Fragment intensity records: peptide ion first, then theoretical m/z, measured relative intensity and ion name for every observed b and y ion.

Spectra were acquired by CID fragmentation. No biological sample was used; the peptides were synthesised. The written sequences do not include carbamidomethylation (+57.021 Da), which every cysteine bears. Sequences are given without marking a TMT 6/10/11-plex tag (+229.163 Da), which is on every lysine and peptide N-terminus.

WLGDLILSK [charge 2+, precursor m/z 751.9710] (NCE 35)
(376.276, 18) (y1)
(416.250, 33) (b1)
(463.308, 29) (y2)
(529.334, 24) (b2)
(576.392, 39) (y3)
(586.355, 8) (b3)
(689.476, 22) (y4)
(701.382, 100) (b4)
(802.560, 79) (y5)
(814.466, 27) (b5)
(917.587, 10) (y6)
(927.550, 30) (b6)
(974.608, 41) (y7)
(1040.634, 21) (b7)
(1087.692, 33) (y8)
(1127.666, 8) (b8)

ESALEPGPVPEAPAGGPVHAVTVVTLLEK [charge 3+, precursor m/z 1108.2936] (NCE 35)
(359.213, 6) (b1)
(376.276, 8) (y1)
(416.771, 1) (y5(2+))
(446.245, 7) (b2)
(505.318, 8) (y2)
(517.282, 17) (b3)
(615.897, 5) (y9(2+))
(618.402, 15) (y3)
(630.366, 23) (b4)
(719.945, 3) (y11(2+))
(731.486, 17) (y4)
(759.409, 95) (b5)
(818.006, 3) (y13(2+))
(832.534, 19) (y5)
(846.516, 1) (y14(2+))
(856.461, 2) (b6)
(875.027, 5) (y15(2+))
(913.483, 13) (b7)
(931.603, 20) (y6)
(959.072, 27) (y17(2+))
(994.591, 17) (y18(2+))
(1010.536, 2) (b8)
(1011.528, 21) (b19(2+))
(1030.671, 11) (y7)
(1047.047, 22) (b20(2+))
(1059.112, 1) (y19(2+))
(1096.581, 7) (b21(2+))
(1109.604, 6) (b9)
(1131.719, 20) (y8)
(1147.105, 6) (b22(2+))
(1157.173, 2) (y21(2+))
(1196.639, 7) (b23(2+))
(1205.699, 3) (y22(2+))
(1206.657, 7) (b10)
(1230.787, 22) (y9)
(1234.210, 6) (y23(2+))
(1246.173, 16) (b24(2+))
(1282.736, 100) (y24(2+))
(1296.697, 5) (b25(2+))
(1301.824, 22) (y10)
(1335.699, 14) (b11)
(1347.257, 3) (y25(2+))
(1353.239, 2) (b26(2+))
(1403.799, 5) (y26(2+))
(1406.736, 15) (b12)
(1409.781, 5) (b27(2+))
(1438.883, 7) (y11)
(1474.302, 8) (b28(2+))
(1482.834, 5) (y28(2+))
(1574.826, 2) (b14)
(1631.848, 3) (b15)
(1635.004, 4) (y13)
(1688.869, 5) (b16)
(1692.026, 2) (y14)
(1749.047, 3) (y15)
(1820.084, 1) (y16)
(1884.990, 4) (b18)
(1917.137, 8) (y17)
(1988.174, 2) (y18)

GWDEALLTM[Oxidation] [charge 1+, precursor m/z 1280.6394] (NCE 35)
(473.271, 2) (b2)
(588.298, 30) (b3)
(717.341, 19) (b4)
(788.378, 31) (b5)
(901.462, 74) (b6)
(1014.546, 100) (b7)
(1115.593, 57) (b8)

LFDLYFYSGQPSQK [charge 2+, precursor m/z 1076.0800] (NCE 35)
(343.254, 5) (b1)
(376.276, 8) (y1)
(490.323, 8) (b2)
(504.334, 7) (y2)
(591.366, 4) (y3)
(605.350, 88) (b3)
(688.419, 100) (y4)
(717.367, 1) (y10(2+))
(718.434, 31) (b4)
(816.478, 4) (y5)
(873.499, 28) (y6)
(881.497, 53) (b5)
(960.531, 43) (y7)
(1028.565, 42) (b6)
(1123.594, 38) (y8)
(1191.629, 31) (b7)
(1270.663, 43) (y9)
(1278.661, 18) (b8)
(1335.682, 7) (b9)
(1433.726, 26) (y10)
(1463.741, 47) (b10)
(1546.810, 42) (y11)
(1647.826, 2) (b12)
(1661.837, 6) (y12)
(1775.884, 3) (b13)
(1808.906, 8) (y13)

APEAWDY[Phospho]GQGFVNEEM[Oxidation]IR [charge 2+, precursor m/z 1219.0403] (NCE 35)
(398.260, 2) (b2)
(435.238, 6) (y3)
(527.303, 34) (b3)
(564.281, 7) (y4)
(598.340, 26) (b4)
(619.795, 2) (y10(2+))
(648.306, 1) (y11(2+))
(693.324, 6) (y5)
(769.821, 2) (y12(2+))
(784.419, 20) (b5)
(807.367, 20) (y6)
(827.334, 5) (y13(2+))
(899.446, 100) (b6)
(906.435, 5) (y7)
(920.374, 6) (y14(2+))
(955.893, 6) (y15(2+))
(1020.414, 8) (y16(2+))
(1053.503, 21) (y8)
(1068.940, 24) (y17(2+))
(1110.525, 30) (y9)
(1142.476, 24) (b7)
(1199.497, 25) (b8)
(1238.583, 7) (y10)
(1295.605, 19) (y11)
(1327.556, 21) (b9)
(1384.577, 13) (b10)
(1531.646, 20) (b11)
(1538.635, 60) (y12)
(1630.714, 16) (b12)
(1653.661, 13) (y13)
(1744.757, 9) (b13)
(1839.741, 9) (y14)
(1873.800, 12) (b14)
(1910.778, 16) (y15)

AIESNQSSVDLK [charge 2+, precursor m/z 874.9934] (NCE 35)
(301.207, 9) (b1)
(376.276, 15) (y1)
(414.291, 15) (b2)
(489.360, 98) (y2)
(543.334, 26) (b3)
(603.830, 1) (y9(2+))
(604.387, 17) (y3)
(630.366, 9) (b4)
(703.455, 6) (y4)
(744.409, 13) (b5)
(790.487, 12) (y5)
(959.500, 10) (b7)
(1005.578, 4) (y7)
(1046.532, 6) (b8)
(1119.621, 9) (y8)
(1145.600, 11) (b9)
(1206.653, 26) (y9)
(1260.627, 100) (b10)
(1335.695, 19) (y10)
(1373.711, 16) (b11)
(1448.779, 11) (y11)